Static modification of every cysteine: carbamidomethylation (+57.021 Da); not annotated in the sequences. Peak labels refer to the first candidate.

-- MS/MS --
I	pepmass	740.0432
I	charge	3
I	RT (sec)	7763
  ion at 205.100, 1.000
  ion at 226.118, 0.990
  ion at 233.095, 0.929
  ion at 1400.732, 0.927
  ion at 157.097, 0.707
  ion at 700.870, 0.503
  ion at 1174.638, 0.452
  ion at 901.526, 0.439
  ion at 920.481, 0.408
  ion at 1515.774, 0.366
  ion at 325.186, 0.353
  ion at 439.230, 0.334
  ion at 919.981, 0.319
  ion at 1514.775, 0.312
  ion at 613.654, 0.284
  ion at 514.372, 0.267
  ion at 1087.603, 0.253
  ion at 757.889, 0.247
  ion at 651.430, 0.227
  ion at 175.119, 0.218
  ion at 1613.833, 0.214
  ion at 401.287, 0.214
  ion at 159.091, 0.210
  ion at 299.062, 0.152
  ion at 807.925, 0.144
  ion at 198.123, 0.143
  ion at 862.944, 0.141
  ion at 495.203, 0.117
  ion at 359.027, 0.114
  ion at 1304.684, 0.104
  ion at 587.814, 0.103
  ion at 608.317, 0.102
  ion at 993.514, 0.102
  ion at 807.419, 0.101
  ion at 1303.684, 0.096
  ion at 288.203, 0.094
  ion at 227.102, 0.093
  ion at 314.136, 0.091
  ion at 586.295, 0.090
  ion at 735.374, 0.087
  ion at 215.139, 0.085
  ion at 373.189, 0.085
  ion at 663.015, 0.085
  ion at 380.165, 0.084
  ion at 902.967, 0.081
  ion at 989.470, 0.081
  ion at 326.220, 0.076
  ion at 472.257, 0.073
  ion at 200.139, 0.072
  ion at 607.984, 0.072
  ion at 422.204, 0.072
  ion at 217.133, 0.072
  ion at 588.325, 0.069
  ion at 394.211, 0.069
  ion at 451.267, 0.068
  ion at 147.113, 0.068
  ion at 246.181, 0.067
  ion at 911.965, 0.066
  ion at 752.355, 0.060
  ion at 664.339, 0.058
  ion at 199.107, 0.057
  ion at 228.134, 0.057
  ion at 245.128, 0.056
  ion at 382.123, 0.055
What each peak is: 159.091 imm. W, 175.119 y1, 198.123 int. PQ-CO, 199.107 int. PE-CO, 200.139 int. QV-CO, 205.100 a2, 217.133 int. FP-CO, 226.118 int. PQ, 227.102 int. PE, 228.134 int. QV, 233.095 b2, 245.128 int. FP, 288.203 y2, 314.136 int. PES, 325.186 int. PQV, 326.220 y5^2, 373.189 int. FPQ, 380.165 b3, 401.287 y3, 439.230 int. PQVN, 451.267 y7^2, 472.257 int. FPQV, 514.372 y4, 613.654 y15^3, 651.430 y5, 700.870 y11^2, 757.889 y12^2, 807.419 y13^2, 807.925 y13^2 isotope, 862.944 y14-NH3^2, 901.526 y7, 919.981 y15^2, 920.481 y15^2 isotope, 993.514 y16^2, 1087.603 y8, 1174.638 y9, 1303.684 y10, 1304.684 y10 isotope, 1400.732 y11, 1514.775 y12, 1515.774 y12 isotope, 1613.833 y13
Leading candidate: TMFPQVNPESWYSHILLR (99%)
Modifications: none | Elemental formula: C103H152N26O27S | Monoisotopic mass: 2217.1041 Da | Mass error: +1.7 ppm | Backbone bonds with an ion: 14 of 17 | Protein's organism: Bdellovibrio bacteriovorus | Precursor neutral mass: 2217.108 Da | Order not fixed by the main ion series: T1-M2, P4-Q5, Y12-S13

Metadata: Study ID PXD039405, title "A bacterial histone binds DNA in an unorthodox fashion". Recorded for this sample: organism: Bdellovibrio bacteriovorus; material: cells; extract: whole cell extract; method: Q Exactive, HCD, 120 min gradient. For digestion, trypsin was used. Fragmentation: HCD.